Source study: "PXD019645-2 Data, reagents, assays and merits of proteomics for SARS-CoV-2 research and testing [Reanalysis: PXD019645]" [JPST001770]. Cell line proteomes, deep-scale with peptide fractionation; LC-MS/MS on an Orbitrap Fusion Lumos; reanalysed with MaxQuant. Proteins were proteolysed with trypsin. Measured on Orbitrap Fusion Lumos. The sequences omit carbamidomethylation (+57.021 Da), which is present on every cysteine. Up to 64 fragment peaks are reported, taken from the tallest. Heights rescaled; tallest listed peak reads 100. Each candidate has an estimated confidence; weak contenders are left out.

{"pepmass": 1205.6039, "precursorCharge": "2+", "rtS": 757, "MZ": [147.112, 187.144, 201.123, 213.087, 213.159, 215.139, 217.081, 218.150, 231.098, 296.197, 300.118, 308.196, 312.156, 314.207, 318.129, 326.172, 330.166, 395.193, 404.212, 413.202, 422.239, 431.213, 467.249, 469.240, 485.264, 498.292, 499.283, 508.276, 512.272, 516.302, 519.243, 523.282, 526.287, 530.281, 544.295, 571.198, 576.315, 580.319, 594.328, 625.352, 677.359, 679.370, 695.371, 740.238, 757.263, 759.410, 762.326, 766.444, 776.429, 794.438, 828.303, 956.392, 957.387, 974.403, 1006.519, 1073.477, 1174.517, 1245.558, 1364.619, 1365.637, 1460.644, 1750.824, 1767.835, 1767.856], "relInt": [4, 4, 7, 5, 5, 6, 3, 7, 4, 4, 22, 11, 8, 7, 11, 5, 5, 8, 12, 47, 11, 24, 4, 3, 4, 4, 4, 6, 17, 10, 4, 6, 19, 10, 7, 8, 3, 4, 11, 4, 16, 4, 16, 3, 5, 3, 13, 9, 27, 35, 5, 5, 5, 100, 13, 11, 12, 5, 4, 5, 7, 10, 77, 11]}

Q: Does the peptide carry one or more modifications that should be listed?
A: Modifications to report: none.

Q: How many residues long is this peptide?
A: The peptide has 23 residues.

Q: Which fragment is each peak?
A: 147.112 -> y1; 187.144 -> TI-28 internal; 201.123 -> b2; 213.087 -> PD internal; 213.159 -> IV internal; 215.139 -> TI internal; 217.081 -> SE internal; 218.150 -> y2; 231.098 -> ET internal; 296.197 -> TIV-18 internal; 300.118 -> SET-18 internal; 308.196 -> PPI internal; 312.156 -> b3-18; 314.207 -> TIV internal; 318.129 -> SET internal; 330.166 -> b3; 404.212 -> y4; 413.202 -> b4-18; 422.239 -> PPIN internal; 431.213 -> b4; 516.302 -> a5; 519.243 -> y5; 523.282 -> PPINT internal; 526.287 -> b5-18; 544.295 -> b5; 571.198 -> PDNED internal; 625.352 -> b6-18; 762.326 -> y7; 956.392 -> y9-18; 957.387 -> y9-17; 974.403 -> y9; 1073.477 -> y10; 1174.517 -> y11; 1245.558 -> y12; 1460.644 -> y14; 1750.824 -> y17-17; 1767.835 -> y17

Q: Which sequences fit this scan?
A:
#1 LSETIVPPINTATVPDNEDGEAK 99%

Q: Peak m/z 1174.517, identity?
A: m/z 1174.517 is due to y11, that is, the last 11 residues (TVPDNEDGEAK), charge 1+.

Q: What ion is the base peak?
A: The ion observed at m/z 974.403 is y9. It represents the last 9 residues (PDNEDGEAK), charge 1+.

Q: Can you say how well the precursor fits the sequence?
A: With a calculated m/z of 1205.6028, the error comes to +0.9 ppm.